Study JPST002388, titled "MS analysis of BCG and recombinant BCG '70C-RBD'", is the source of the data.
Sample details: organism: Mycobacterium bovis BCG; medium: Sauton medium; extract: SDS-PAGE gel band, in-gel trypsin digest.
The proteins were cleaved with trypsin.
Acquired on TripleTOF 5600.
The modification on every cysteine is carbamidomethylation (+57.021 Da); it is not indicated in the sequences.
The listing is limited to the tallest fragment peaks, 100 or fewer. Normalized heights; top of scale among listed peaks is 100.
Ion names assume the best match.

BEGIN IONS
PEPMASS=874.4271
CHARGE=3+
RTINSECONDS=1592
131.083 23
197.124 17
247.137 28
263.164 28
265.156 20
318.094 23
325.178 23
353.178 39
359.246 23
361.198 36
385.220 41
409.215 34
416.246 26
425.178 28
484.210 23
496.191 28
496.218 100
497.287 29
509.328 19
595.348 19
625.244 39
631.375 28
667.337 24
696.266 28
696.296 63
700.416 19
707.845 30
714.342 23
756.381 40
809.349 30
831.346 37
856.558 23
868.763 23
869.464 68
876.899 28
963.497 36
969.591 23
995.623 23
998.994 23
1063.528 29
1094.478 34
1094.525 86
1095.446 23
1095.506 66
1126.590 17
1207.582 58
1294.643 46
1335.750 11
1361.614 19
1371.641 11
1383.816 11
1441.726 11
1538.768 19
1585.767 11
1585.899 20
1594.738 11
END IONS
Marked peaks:
425.178: y3+ +M(+31.99)DK
496.218: y4+ +A
625.244: y5+ +E
696.296: y6+ +A
809.349: y7+ +I
1094.525: y10+ +GDL
1207.582: y11+ +I
1294.643: y12+ +S
1594.738: y15+ +GDQ
876.899: y17++ +SA
756.381: b8+
869.464: b9+ +I
353.178: b3-H2O+
667.337: b7-H2O+
868.763: precursor-NH3+++
Sequences that fit:
1. EQIAATAAISAGDQSIGDLIAEAM(+31.99)DK, 40%